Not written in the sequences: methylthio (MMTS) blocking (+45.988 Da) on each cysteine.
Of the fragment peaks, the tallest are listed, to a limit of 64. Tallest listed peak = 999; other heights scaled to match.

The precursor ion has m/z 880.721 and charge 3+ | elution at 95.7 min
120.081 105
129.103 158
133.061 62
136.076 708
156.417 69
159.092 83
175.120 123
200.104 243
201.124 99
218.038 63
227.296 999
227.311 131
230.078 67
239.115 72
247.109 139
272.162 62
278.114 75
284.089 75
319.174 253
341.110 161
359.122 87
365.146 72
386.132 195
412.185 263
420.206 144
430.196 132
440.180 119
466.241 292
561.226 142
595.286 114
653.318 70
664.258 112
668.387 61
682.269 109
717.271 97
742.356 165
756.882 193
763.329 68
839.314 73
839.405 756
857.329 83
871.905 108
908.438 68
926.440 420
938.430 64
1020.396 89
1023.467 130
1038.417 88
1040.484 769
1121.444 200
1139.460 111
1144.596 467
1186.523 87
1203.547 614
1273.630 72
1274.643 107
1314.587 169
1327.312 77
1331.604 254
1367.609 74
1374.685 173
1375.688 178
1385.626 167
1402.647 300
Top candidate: EDGGVGSDSAYTVAQYNSPFEFSGR
Confidence in the match: 0.99
Elemental formula: C114H162N30O43; Calculated mass: 2639.1412 Da; Bonds covered: 15 of 24; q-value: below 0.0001; Organism: Arabidopsis thaliana; Order taken from the database: E1-G4, V5-D8, S9-Y11, S23-G24
Assignments:
120.081 105 imm. F
129.103 158 ?
133.061 62 ?
136.076 708 imm. Y
156.417 69 ?
159.092 83 ?
175.120 123 y1
200.104 243 int(AQ)
201.124 99 int(TV)
218.038 63 ?
227.296 999 ?
227.311 131 ?
230.078 67 int(DGG)
239.115 72 ?
247.109 139 ?
272.162 62 int(TVA)
278.114 75 int(YN)
284.089 75 b3-H2O
319.174 253 y3
341.110 161 b4-H2O
359.122 87 b4
365.146 72 int(YNS)
386.132 195 ?
412.185 263 ?
420.206 144 y7++
430.196 132 ?
440.180 119 b5-H2O
466.241 292 y4
561.226 142 ?
595.286 114 y5
653.318 70 ?
664.258 112 ?
668.387 61 ?
682.269 109 ?
717.271 97 b8
742.356 165 y6
756.882 193 ?
763.329 68 ?
839.314 73 ?
839.405 756 y7
857.329 83 b10-H2O
871.905 108 ?
908.438 68 y8-H2O
926.440 420 y8
938.430 64 ?
1020.396 89 b11-H2O
1023.467 130 y9-NH3
1038.417 88 b11
1040.484 769 y9
1121.444 200 b12-H2O
1139.460 111 b12
1144.596 467 ?
1186.523 87 y10-NH3
1203.547 614 y10
1273.630 72 ?
1274.643 107 ?
1314.587 169 y11-NH3
1327.312 77 ?
1331.604 254 y11
1367.609 74 ?
1374.685 173 ?
1375.688 178 ?
1385.626 167 y12-NH3
1402.647 300 y12

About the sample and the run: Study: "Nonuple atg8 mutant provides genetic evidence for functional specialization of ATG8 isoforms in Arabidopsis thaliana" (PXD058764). In terms of species, the sample is from Arabidopsis thaliana. The sample: strain: Col-0; material: seedlings, 7-day-old; extract: streptavidin pull-down of biotinylated proteins, on-bead trypsin digest. Digestion protease: trypsin. Instrument used: Orbitrap Exploris 480. Fragmentation used: HCD.